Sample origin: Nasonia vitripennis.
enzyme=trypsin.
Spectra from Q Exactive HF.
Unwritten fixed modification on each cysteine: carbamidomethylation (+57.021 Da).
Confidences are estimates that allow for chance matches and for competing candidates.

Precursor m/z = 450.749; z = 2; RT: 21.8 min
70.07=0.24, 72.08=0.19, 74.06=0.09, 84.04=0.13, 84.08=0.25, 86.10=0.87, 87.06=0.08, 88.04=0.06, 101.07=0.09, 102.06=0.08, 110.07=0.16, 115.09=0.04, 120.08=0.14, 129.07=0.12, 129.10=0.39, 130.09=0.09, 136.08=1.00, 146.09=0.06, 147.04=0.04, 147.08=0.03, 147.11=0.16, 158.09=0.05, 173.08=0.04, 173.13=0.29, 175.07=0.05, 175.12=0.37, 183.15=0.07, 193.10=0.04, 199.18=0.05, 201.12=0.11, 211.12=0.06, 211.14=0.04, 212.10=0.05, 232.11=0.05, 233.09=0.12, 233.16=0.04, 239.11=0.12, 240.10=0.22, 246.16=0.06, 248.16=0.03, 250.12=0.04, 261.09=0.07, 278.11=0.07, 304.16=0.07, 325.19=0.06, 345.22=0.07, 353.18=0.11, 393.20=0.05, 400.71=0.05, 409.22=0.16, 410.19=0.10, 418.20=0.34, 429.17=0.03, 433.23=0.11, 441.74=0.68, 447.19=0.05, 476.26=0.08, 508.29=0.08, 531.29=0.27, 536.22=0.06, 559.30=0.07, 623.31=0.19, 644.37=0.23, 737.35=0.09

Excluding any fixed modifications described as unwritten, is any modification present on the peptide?
The answer is no.

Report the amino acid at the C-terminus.
Arginine (R).

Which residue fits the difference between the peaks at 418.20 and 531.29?
That is a gap of 113.09, so it matches leucine or isoleucine (L/I) (residue mass 113.08).

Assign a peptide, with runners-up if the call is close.
1. QQLINER, very strong, 99%

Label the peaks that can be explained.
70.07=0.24 none, 72.08=0.19 none, 74.06=0.09 none, 84.04=0.13 imm. E-H2O, 84.08=0.25 none, 86.10=0.87 imm. L/I, 87.06=0.08 imm. N, 88.04=0.06 none, 101.07=0.09 a1, 102.06=0.08 imm. E, 110.07=0.16 none, 115.09=0.04 none, 120.08=0.14 none, 129.07=0.12 none, 129.10=0.39 none, 130.09=0.09 none, 136.08=1.00 none, 146.09=0.06 none, 147.04=0.04 none, 147.08=0.03 none, 147.11=0.16 none, 158.09=0.05 y1-NH3, 173.08=0.04 none, 173.13=0.29 none, 175.07=0.05 none, 175.12=0.37 y1, 183.15=0.07 none, 193.10=0.04 none, 199.18=0.05 none, 201.12=0.11 none, 211.12=0.06 none, 211.14=0.04 none, 212.10=0.05 none, 232.11=0.05 none, 233.09=0.12 none, 233.16=0.04 none, 239.11=0.12 b2-H2O, 240.10=0.22 b2-NH3, 246.16=0.06 none, 248.16=0.03 none, 250.12=0.04 none, 261.09=0.07 none, 278.11=0.07 none, 304.16=0.07 y2, 325.19=0.06 none, 345.22=0.07 none, 353.18=0.11 b3-NH3, 393.20=0.05 none, 400.71=0.05 none, 409.22=0.16 none, 410.19=0.10 none, 418.20=0.34 y3, 429.17=0.03 none, 433.23=0.11 none, 441.74=0.68 p-H2O^2+, 447.19=0.05 none, 476.26=0.08 none, 508.29=0.08 none, 531.29=0.27 y4, 536.22=0.06 none, 559.30=0.07 none, 623.31=0.19 none, 644.37=0.23 y5, 737.35=0.09 none

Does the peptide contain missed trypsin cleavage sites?
No.

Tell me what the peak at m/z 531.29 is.
m/z 531.29 is labelled y4, which refers to the last 4 residues (INER), charge 1+.

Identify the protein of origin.
SWI/SNF complex subunit SMARCC2 (A0A7M7H7W5), residues 991 to 997.

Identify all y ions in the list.
y1, y2, y3, y4 and y5.